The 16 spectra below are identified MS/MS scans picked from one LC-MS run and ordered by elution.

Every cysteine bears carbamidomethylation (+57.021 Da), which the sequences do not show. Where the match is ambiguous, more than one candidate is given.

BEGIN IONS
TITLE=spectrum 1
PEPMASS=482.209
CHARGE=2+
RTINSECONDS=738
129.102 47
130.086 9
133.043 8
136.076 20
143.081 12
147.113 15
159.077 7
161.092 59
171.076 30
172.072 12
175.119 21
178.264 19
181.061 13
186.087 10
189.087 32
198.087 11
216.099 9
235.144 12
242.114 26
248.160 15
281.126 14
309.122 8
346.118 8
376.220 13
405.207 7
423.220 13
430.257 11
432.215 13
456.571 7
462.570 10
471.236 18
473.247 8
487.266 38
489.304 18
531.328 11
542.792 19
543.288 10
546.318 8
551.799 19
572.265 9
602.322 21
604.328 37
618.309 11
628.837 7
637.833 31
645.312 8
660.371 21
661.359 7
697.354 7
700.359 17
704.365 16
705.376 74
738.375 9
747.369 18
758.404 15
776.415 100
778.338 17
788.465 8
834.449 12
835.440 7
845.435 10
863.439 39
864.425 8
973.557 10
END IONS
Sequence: GQCMPGASR, probability 0.90
Calculated mass: 962.4062 Da
Explained intensity: 10%
Backbone bonds with an ion: 4 of 8
Protein: A-kinase anchor protein 8-like (Akap8l, Q9R0L7)
Neutral mass: 962.403 Da
Peak labels: [(487.266, "y5"), (175.119, "y1"), (778.338, "y7"), (618.309, "y6"), (186.087, "b2"), (133.043, "Imm-C(cam)"), (346.118, "b3")]
Likely interfering peptide: TSATDLQTK (2+), giving y1 147.113, b2 189.087, y2 248.160, y3 376.220, y4 489.304, y5 604.328, y6 705.376, y7 776.415

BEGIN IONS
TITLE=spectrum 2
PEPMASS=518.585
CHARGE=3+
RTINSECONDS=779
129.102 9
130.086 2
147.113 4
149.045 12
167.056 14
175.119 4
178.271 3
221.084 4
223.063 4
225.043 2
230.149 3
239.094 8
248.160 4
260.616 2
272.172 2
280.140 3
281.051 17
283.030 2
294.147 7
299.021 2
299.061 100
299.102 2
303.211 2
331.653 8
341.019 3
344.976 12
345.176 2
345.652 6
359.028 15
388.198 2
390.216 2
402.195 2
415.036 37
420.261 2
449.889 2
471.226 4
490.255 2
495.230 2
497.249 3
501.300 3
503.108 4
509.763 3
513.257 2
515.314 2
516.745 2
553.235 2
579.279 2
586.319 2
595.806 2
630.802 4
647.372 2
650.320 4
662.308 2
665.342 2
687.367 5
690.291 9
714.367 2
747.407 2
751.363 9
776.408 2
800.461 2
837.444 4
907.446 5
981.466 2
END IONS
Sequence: AAHSEGHITAGLDM(+15.99)K, probability 0.90
Calculated mass: 1552.7304 Da
Explained intensity: 21%
Backbone bonds with an ion: 10 of 14
Protein: T-complex protein 1 subunit beta (Cct2, P80314)
Neutral mass: 1552.733 Da
Peak labels: [(751.363, "y7"), (690.291, "b7"), (129.102, "y1-18"), (294.147, "y2"), (345.652, "b7^2"), (687.367, "y7-64"), (650.320, "y6"), (147.113, "y1"), (630.802, "b13^2"), (471.226, "y13^3"), (280.140, "b3"), (230.149, "y2-64"), (497.249, "prec-64^3"), (579.279, "y5"), (586.319, "y6-64"), (553.235, "b6"), (402.195, "b8^2"), (516.745, "b11^2"), (130.086, "y1-17"), (345.176, "y3-64")]

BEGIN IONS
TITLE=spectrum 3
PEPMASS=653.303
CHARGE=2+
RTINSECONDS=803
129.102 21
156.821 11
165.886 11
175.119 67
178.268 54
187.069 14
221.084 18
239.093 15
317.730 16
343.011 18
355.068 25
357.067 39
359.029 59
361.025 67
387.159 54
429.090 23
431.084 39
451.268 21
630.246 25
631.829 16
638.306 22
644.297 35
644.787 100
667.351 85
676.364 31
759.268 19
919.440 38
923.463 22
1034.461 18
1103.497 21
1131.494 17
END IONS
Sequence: RDDQDEVSSVR, probability 0.90
Calculated mass: 1304.5957 Da
Explained intensity: 40%
Backbone bonds with an ion: 4 of 10
Protein: La ribonucleoprotein 1B (Larp1b, F6U5V1)
Neutral mass: 1304.591 Da
Peak labels: [(644.787, "prec-17^2"), (175.119, "y1"), (387.159, "b3"), (919.440, "y8"), (644.297, "prec-18^2"), (676.364, "y6"), (630.246, "b5"), (1103.497, "a10"), (1034.461, "y9"), (1131.494, "b10")]

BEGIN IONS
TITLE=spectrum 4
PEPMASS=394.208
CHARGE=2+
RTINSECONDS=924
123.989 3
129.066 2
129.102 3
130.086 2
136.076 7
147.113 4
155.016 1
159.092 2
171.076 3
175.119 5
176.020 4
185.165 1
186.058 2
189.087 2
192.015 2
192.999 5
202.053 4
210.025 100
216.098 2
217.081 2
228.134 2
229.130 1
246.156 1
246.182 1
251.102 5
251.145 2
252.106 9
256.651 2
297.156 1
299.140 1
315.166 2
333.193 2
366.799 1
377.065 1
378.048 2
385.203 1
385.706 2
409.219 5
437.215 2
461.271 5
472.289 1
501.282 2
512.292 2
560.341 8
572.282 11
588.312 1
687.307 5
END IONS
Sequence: QASPAWK, probability 0.90
Calculated mass: 786.4024 Da
Explained intensity: 9%
Backbone bonds with an ion: 4 of 6
Protein: Male-enhanced antigen 1 (Mea1, Q64327)
Neutral mass: 786.401 Da
Peak labels: [(147.113, "y1"), (129.102, "y1-18"), (251.145, "y4^2"), (501.282, "y4"), (159.092, "Imm-W"), (437.215, "b5-18"), (333.193, "y2"), (130.086, "y1-17"), (385.203, "prec-18^2"), (588.312, "y5")]

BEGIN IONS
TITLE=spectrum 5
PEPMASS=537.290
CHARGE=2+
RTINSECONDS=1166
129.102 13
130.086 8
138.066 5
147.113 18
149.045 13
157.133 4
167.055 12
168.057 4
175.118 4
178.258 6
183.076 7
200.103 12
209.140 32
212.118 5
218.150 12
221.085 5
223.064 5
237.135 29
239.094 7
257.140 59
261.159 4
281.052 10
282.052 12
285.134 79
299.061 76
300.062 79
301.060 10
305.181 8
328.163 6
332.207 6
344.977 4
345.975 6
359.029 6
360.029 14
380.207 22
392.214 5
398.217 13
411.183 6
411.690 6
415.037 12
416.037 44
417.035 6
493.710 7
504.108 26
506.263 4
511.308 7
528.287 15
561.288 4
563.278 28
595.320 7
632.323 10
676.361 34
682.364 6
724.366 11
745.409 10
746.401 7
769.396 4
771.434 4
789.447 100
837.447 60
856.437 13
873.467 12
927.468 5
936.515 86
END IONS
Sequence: HFLLGNSSAK, probability 0.99
Calculated mass: 1072.5665 Da
Explained intensity: 47%
Backbone bonds with an ion: 9 of 9
Protein: Synaptogyrin-4 (Syngr4, Q9Z1L2)
Neutral mass: 1072.565 Da
Peak labels: [(789.447, "y8"), (936.515, "y9"), (285.134, "b2"), (257.140, "a2"), (676.361, "y7"), (563.278, "y6"), (380.207, "b3-18"), (147.113, "y1"), (528.287, "prec-18^2"), (856.437, "b8"), (129.102, "y1-18"), (398.217, "b3"), (218.150, "y2"), (305.181, "y3"), (130.086, "y1-17"), (511.308, "b4"), (682.364, "b6"), (392.214, "y4"), (927.468, "b9"), (769.396, "b7"), (506.263, "y5"), (771.434, "y8-18"), (261.159, "int. FL")]
Likely interfering peptide: AQQLADVEAK (2+), giving b2 200.103, b3 328.163, y5 561.288, y6 632.323, y7 745.409, y8 873.467

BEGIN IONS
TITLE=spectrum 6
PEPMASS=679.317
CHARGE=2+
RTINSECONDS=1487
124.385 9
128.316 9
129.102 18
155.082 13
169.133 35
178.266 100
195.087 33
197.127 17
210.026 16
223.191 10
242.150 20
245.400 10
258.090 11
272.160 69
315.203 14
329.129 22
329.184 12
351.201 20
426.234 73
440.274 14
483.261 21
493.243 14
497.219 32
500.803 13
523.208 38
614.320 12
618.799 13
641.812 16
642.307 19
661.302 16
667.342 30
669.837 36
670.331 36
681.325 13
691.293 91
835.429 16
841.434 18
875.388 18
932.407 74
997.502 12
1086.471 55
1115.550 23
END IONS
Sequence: GHPCAPAPSGPGPVG, probability 0.99
Calculated mass: 1356.6245 Da
Explained intensity: 62%
Backbone bonds with an ion: 8 of 14
Protein: Uncharacterized protein (AI507597, Q3V2J3)
Neutral mass: 1356.619 Da
Peak labels: [(691.293, "b7"), (932.407, "b10"), (426.234, "y5"), (272.160, "y3"), (1086.471, "b12"), (523.208, "b5"), (169.133, "int. PV-28"), (195.087, "b2"), (497.219, "int. PCAPA"), (667.342, "y8"), (329.129, "int. PCA"), (483.261, "y6"), (351.201, "int. PGPV"), (875.388, "b9"), (197.127, "int. PV"), (835.429, "y10"), (641.812, "b14^2"), (493.243, "int. PSGPGP"), (155.082, "int. GP"), (329.184, "y4"), (258.090, "int. PC")]

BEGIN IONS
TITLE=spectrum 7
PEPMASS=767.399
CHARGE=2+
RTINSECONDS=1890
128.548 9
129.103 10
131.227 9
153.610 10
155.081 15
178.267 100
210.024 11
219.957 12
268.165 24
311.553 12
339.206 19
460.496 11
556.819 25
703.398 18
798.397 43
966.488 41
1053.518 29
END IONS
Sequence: PGLAAASPAPPEAQEK, probability 0.90
Calculated mass: 1532.7835 Da
Explained intensity: 45%
Backbone bonds with an ion: 6 of 15
Protein: Cytochrome c oxidase copper chaperone (Cox17, P56394)
Neutral mass: 1532.783 Da
Peak labels: [(798.397, "y7"), (966.488, "y9"), (1053.518, "y10"), (268.165, "b3"), (339.206, "b4"), (155.081, "b2"), (129.103, "y1-18")]

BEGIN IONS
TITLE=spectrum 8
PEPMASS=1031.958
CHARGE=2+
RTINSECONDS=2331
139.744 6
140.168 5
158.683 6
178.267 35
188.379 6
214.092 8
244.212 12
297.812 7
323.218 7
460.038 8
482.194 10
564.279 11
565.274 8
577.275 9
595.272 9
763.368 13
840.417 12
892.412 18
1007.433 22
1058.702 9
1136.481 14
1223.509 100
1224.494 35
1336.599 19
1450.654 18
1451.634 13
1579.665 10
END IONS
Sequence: LDGPTENISEDEAQSSSQR, probability 0.99
Calculated mass: 2061.9087 Da
Explained intensity: 57%
Backbone bonds with an ion: 9 of 18
Protein: La ribonucleoprotein 1B (Larp1b, F6U5V1)
Neutral mass: 2061.901 Da
Peak labels: [(1223.509, "y11"), (1007.433, "y9"), (1336.599, "y12"), (892.412, "y8"), (1450.654, "y13"), (1136.481, "y10"), (763.368, "y7"), (840.417, "b8"), (564.279, "y5"), (1579.665, "y14"), (595.272, "b6-18")]

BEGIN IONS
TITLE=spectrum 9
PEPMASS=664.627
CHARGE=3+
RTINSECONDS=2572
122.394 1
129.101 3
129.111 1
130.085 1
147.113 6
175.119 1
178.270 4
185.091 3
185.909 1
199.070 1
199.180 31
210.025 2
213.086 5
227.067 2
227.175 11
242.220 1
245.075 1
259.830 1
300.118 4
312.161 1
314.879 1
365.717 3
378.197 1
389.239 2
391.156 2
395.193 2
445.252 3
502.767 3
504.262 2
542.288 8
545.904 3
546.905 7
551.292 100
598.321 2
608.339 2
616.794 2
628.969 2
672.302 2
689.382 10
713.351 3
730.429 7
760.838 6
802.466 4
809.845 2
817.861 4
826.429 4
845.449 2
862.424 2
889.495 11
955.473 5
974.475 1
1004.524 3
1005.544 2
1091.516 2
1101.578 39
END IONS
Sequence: EDLNCQEEEDPMNKLK, probability 0.90
Calculated mass: 1990.8612 Da
Explained intensity: 11%
Backbone bonds with an ion: 7 of 15
Protein: Eukaryotic translation initiation factor 3 subunit G (Eif3g, Q9Z1D1)
Neutral mass: 1990.859 Da
Peak labels: [(730.429, "y6"), (147.113, "y1"), (760.838, "y12^2"), (817.861, "y13^2"), (129.101, "y1-18"), (365.717, "y6^2"), (845.449, "y7"), (227.067, "b2-18"), (616.794, "y10^2"), (130.085, "y1-17"), (245.075, "b2")]
Likely interfering peptide: LIPDSIGKDIEK (2+), giving b2 227.175, y3 389.239, y4 504.262, y6 689.382, y7 802.466, y8 889.495, y9 1004.524, y10 1101.578

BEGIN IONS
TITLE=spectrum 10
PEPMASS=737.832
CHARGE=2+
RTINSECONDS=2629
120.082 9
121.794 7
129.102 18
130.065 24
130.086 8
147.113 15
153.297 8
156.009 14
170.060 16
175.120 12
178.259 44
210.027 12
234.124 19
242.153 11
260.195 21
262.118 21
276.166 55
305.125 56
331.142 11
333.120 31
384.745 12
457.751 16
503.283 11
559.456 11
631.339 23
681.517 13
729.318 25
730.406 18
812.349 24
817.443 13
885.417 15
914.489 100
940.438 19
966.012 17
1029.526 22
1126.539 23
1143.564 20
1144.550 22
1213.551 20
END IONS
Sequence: NFSWKEEYDTR, probability 0.99
Calculated mass: 1473.6525 Da
Explained intensity: 26%
Backbone bonds with an ion: 5 of 10
Protein: DnaJ homolog subfamily C member 21 (Dnajc21, E9Q8D0)
Neutral mass: 1473.649 Da
Peak labels: [(276.166, "y2"), (729.318, "prec-17^2"), (812.349, "y6"), (262.118, "b2"), (1213.551, "y9"), (940.438, "y7"), (234.124, "a2"), (175.120, "y1"), (331.142, "b3-18"), (120.082, "Imm-F")]

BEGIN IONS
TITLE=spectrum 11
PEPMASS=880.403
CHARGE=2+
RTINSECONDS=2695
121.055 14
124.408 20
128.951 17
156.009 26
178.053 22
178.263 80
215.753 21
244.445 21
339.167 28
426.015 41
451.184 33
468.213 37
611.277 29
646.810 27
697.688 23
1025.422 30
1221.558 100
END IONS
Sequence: (-17.03)-QNLEAPVMTDKDCQK, probability 0.90
Calculated mass: 1758.7917 Da
Explained intensity: 50%
Backbone bonds with an ion: 4 of 14
Protein: Probable inactive serine protease 37 (Prss37, Q9DAA4)
Neutral mass: 1758.791 Da
Peak labels: [(1221.558, "y10"), (468.213, "b4"), (451.184, "b4-17"), (1025.422, "y8"), (611.277, "y10^2"), (339.167, "b3"), (646.810, "y11^2")]

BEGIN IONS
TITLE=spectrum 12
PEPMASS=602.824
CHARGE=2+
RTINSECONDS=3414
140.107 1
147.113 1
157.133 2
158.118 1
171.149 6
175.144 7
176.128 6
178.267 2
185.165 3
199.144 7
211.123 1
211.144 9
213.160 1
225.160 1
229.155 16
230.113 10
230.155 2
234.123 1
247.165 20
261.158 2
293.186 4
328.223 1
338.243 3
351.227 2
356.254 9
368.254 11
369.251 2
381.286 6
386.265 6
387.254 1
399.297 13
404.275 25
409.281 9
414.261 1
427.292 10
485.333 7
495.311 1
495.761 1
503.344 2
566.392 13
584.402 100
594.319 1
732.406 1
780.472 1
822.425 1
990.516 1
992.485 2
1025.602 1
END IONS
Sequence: VLMENVFQPK, probability 0.90
Calculated mass: 1203.6322 Da
Explained intensity: 3%
Backbone bonds with an ion: 3 of 9
Protein: Dynein axonemal intermediate chain 4 (Dnai4, E9PYY5)
Neutral mass: 1203.633 Da
Peak labels: [(185.165, "a2"), (992.485, "y8"), (213.160, "b2"), (594.319, "prec-17^2"), (147.113, "y1"), (732.406, "y6")]

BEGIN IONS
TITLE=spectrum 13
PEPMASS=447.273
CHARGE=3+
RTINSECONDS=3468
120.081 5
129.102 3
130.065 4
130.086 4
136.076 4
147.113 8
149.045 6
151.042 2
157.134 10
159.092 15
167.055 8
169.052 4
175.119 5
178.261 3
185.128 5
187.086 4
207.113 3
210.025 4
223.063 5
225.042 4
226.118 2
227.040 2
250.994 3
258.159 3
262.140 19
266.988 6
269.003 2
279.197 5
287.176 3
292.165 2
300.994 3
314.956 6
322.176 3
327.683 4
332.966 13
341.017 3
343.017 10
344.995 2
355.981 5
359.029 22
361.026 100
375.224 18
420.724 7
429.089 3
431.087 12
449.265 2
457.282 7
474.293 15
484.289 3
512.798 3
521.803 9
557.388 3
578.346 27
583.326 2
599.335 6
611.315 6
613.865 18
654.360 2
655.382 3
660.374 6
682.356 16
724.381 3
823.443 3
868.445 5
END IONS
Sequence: LALEQIDLIRR, probability 0.99
Calculated mass: 1338.7983 Da
Explained intensity: 19%
Backbone bonds with an ion: 6 of 10
Protein: Dipeptidase 3 (Dpep3, Q9DA79)
Neutral mass: 1338.797 Da
Peak labels: [(578.346, "y9^2"), (613.865, "y10^2"), (157.134, "a2"), (521.803, "y8^2"), (457.282, "y7^2"), (175.119, "y1"), (279.197, "y4^2"), (185.128, "b2"), (512.798, "y8-18^2"), (655.382, "y5-17"), (557.388, "y4")]

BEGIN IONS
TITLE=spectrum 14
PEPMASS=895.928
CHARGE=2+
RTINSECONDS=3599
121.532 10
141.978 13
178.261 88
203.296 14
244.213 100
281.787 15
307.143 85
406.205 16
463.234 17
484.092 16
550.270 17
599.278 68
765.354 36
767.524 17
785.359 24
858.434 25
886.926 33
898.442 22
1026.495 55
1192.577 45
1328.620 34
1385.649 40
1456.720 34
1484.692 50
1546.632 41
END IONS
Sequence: (+42.01)-ADRVDWLQSQSGVCK, probability 0.99
Calculated mass: 1789.8417 Da
Explained intensity: 63%
Backbone bonds with an ion: 8 of 14
Protein: A-kinase anchor protein 3 (Akap3, O88987)
Neutral mass: 1789.841 Da
Peak labels: [(307.143, "y2"), (599.278, "b5"), (1026.495, "b8"), (1484.692, "b13"), (1192.577, "y10"), (1385.649, "b12"), (765.354, "y7"), (1456.720, "a13"), (1328.620, "b11"), (886.926, "prec-18^2"), (785.359, "b6"), (898.442, "b7"), (463.234, "y4"), (550.270, "y5"), (406.205, "y3")]

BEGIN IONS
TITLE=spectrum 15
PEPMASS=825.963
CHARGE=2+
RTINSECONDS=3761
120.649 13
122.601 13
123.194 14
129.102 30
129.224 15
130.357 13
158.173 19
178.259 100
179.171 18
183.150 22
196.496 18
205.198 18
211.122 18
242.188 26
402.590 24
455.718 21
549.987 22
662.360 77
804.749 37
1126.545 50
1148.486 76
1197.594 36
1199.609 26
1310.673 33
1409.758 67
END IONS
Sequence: LKVLATTFDPYLGGR, probability 0.90
Calculated mass: 1649.9141 Da
Explained intensity: 36%
Backbone bonds with an ion: 5 of 14
Protein: Heat shock 70 kDa protein 4L (Hspa4l, P48722)
Neutral mass: 1649.911 Da
Peak labels: [(662.360, "y6"), (1409.758, "y13"), (1126.545, "y10"), (1197.594, "y11"), (1310.673, "y12"), (242.188, "b2")]

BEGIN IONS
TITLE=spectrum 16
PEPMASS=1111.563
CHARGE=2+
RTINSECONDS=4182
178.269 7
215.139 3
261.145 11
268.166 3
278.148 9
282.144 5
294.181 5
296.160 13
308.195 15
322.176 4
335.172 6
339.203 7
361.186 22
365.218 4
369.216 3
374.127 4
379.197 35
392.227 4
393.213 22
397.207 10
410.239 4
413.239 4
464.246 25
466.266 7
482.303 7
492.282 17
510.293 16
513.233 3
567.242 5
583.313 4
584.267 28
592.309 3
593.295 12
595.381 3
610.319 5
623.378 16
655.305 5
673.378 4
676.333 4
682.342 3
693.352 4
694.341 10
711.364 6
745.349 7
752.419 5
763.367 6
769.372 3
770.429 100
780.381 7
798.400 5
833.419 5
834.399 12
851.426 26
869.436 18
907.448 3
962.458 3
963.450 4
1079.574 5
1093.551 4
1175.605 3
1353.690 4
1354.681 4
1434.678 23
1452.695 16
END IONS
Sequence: QPIAAETSAPINSGDPPTTILE, probability 0.90
Calculated mass: 2221.1114 Da
Explained intensity: 68%
Backbone bonds with an ion: 10 of 21
Protein: Y-box-binding protein 2 (Ybx2, Q9Z2C8)
Neutral mass: 2221.111 Da
Peak labels: [(770.429, "y7"), (584.267, "int. PINSGD"), (851.426, "b9-18"), (464.246, "b5-17"), (1434.678, "b15-18"), (393.213, "b4-17"), (869.436, "b9"), (623.378, "int. PPTTIL"), (1452.695, "b15"), (510.293, "int. PPTTI"), (296.160, "int. PPT"), (593.295, "b6-17"), (261.145, "y2"), (694.341, "b7-17"), (397.207, "int. PPTT"), (278.148, "int. PPT-18"), (780.381, "b8-18"), (339.203, "b3"), (711.364, "b7"), (752.419, "y7-18"), (798.400, "b8"), (1079.574, "b11"), (610.319, "b6"), (1354.681, "y13 iso1"), (413.239, "int. PTTI"), (322.176, "b3-17"), (693.352, "b7-18"), (1353.690, "y13"), (673.378, "y6"), (392.227, "b4-18"), (410.239, "b4"), (374.127, "int. NSGD"), (592.309, "b6-18"), (215.139, "int. TI"), (369.216, "int. SAPI"), (1175.605, "b12-18")]

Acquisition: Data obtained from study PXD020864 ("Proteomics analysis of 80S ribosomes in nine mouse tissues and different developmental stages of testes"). This sample is of Mus musculus origin. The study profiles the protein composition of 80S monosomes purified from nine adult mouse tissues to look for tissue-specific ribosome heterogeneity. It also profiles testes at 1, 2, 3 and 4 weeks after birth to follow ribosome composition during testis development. Sample conditions: material: testis; time: adult; extract: 80S ribosome (monosome) proteins. The digesting enzyme was trypsin. Mass spectrometer Orbitrap Fusion Lumos, fragmentation HCD.